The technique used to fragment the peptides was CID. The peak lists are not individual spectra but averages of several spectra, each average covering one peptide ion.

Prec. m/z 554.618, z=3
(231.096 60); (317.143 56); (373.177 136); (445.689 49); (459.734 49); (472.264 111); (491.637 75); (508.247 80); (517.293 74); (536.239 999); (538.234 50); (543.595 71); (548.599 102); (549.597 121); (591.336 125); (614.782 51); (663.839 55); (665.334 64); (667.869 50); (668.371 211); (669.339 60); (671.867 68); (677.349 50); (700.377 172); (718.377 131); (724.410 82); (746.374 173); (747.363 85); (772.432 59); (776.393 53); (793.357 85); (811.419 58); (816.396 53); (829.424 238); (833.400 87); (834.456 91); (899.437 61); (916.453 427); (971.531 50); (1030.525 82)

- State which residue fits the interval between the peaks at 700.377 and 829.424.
  Between the peaks lies a gap of 129.047, matching glutamate (E), for which the residue mass is 129.043.

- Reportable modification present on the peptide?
  No.

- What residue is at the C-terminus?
  Lysine, K.

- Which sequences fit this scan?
  RSEYPLSEEVDPIK
Match probability: 99%

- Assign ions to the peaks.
  y(4) (472.26); y(6) (700.38); y(7) (829.42); y(8) (916.45); b(3) (373.18); b(4) (536.24); b(5)^2 (317.14); b(6) (746.37); b(7) (833.40); y(7)-H2O (811.42); y(8)-NH3 (899.44); a(4) (508.25); a(6) (718.38); prec-H2O^3 (548.60)

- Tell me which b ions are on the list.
  b3, b4, b5, b6 and b7.

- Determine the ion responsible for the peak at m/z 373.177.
  m/z 373.177: b(3), the first 3 residues (RSE), charge 1+.